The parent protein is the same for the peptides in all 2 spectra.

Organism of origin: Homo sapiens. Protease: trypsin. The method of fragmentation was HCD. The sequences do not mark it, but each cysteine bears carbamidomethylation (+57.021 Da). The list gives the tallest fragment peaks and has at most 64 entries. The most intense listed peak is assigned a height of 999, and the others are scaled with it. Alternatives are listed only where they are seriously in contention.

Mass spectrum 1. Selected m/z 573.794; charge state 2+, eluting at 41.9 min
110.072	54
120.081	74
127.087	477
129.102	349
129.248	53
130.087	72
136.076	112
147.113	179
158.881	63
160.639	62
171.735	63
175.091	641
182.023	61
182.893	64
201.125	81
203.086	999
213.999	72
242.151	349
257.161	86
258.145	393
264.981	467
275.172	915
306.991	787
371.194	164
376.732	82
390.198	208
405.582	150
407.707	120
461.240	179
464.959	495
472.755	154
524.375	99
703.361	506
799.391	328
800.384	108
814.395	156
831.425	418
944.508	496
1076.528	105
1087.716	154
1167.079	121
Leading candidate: AMLQEIAN[+0.9840]QK - 0.99
Peak assignments:
- 129.102: y1-H2O
- 130.087: y1-NH3
- 147.113: y1
- 175.091: a2
- 203.086: b2
- 242.151: int LQ
- 257.161: y2-H2O
- 258.145: y2-NH3
- 275.172: y2
- 371.194: int LQE
- 390.198: y3
- 407.707: y7-NH3++
- 461.240: y4
- 472.755: y8++
- 703.361: y6
- 814.395: y7-NH3
- 831.425: y7
- 944.508: y8

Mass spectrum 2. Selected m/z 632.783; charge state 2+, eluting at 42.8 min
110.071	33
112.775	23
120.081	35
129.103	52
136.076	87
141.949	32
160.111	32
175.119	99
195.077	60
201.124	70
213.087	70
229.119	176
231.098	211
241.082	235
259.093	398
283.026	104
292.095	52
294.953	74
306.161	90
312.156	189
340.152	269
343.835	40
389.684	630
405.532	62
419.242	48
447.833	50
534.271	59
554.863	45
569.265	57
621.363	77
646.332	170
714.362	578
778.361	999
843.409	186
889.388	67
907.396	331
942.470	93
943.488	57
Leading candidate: EEVEPM[+15.9949]DIMR - 0.99
Peak assignments:
- 175.119: y1
- 201.124: int EV-CO
- 229.119: int EV
- 231.098: a2
- 241.082: b2-H2O
- 259.093: b2
- 306.161: y2
- 340.152: b3-H2O
- 389.684: y6++
- 419.242: y3
- 534.271: y4
- 714.362: y6-CH4SO
- 778.361: y6
- 843.409: y7-CH4SO
- 889.388: y7-H2O
- 907.396: y7
- 942.470: y8-CH4SO

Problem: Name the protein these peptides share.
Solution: Histone deacetylase complex subunit SAP130 (SAP130, Q9H0E3).

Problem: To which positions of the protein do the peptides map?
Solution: EEVEPMDIMR (786-795), AMLQEIANQK (928-937).

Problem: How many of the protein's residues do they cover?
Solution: 2% (20 of 1048 residues).